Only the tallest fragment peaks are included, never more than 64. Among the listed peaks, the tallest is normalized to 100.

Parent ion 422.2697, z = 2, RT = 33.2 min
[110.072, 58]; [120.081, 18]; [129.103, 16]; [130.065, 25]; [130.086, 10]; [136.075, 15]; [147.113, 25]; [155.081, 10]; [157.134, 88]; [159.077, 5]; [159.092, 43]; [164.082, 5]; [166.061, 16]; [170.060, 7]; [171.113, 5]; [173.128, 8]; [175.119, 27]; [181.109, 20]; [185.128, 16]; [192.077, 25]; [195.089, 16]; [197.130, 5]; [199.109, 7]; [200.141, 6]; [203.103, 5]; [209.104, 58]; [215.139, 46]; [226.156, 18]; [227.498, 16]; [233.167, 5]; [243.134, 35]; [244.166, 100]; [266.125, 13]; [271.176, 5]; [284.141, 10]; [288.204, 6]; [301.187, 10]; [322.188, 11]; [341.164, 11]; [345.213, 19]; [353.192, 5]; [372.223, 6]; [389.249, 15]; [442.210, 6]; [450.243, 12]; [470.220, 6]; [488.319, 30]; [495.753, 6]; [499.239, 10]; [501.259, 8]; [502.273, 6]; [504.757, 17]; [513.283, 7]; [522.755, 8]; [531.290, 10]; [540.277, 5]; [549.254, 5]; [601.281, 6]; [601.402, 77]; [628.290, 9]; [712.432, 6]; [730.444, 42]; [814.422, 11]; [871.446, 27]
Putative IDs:
1. IEIVTLR: 99%
Modified residues: none
Chemical formula: C38H70N10O11
Theoretical neutral mass: 842.5226 Da
Precursor mass error: +2.7 ppm
Cleavages seen: 6 of 6
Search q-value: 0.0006
Protein: Rab GTPase-binding effector protein 2 (RABEP2, A4FUG8)
Position in protein: 442-448
Taxon: Bos taurus
Neutral mass: 842.525 Da
Ion assignments:
[110.072, 58] (unassigned); [120.081, 18] (unassigned); [129.103, 16] (unassigned); [130.065, 25] (unassigned); [130.086, 10] (unassigned); [136.075, 15] (unassigned); [147.113, 25] (unassigned); [155.081, 10] (unassigned); [157.134, 88] (unassigned); [159.077, 5] (unassigned); [159.092, 43] (unassigned); [164.082, 5] (unassigned); [166.061, 16] (unassigned); [170.060, 7] (unassigned); [171.113, 5] (unassigned); [173.128, 8] (unassigned); [175.119, 27] (y1); [181.109, 20] (unassigned); [185.128, 16] (unassigned); [192.077, 25] (unassigned); [195.089, 16] (unassigned); [197.130, 5] (unassigned); [199.109, 7] (unassigned); [200.141, 6] (unassigned); [203.103, 5] (unassigned); [209.104, 58] (unassigned); [215.139, 46] (a2); [226.156, 18] (unassigned); [227.498, 16] (unassigned); [233.167, 5] (unassigned); [243.134, 35] (b2); [244.166, 100] (unassigned); [266.125, 13] (unassigned); [271.176, 5] (y2-NH3); [284.141, 10] (unassigned); [288.204, 6] (y2); [301.187, 10] (unassigned); [322.188, 11] (unassigned); [341.164, 11] (unassigned); [345.213, 19] (unassigned); [353.192, 5] (unassigned); [372.223, 6] (y3-NH3); [389.249, 15] (y3); [442.210, 6] (unassigned); [450.243, 12] (unassigned); [470.220, 6] (unassigned); [488.319, 30] (y4); [495.753, 6] (unassigned); [499.239, 10] (unassigned); [501.259, 8] (unassigned); [502.273, 6] (unassigned); [504.757, 17] (unassigned); [513.283, 7] (unassigned); [522.755, 8] (unassigned); [531.290, 10] (unassigned); [540.277, 5] (unassigned); [549.254, 5] (unassigned); [601.281, 6] (unassigned); [601.402, 77] (y5); [628.290, 9] (unassigned); [712.432, 6] (y6-H2O); [730.444, 42] (y6); [814.422, 11] (unassigned); [871.446, 27] (unassigned)

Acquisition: The sample under study is from Bos taurus. Sample conditions: strain: Holstein; material: rumen epithelium. Digestion was done with trypsin. Acquisition: HCD on Q Exactive HF.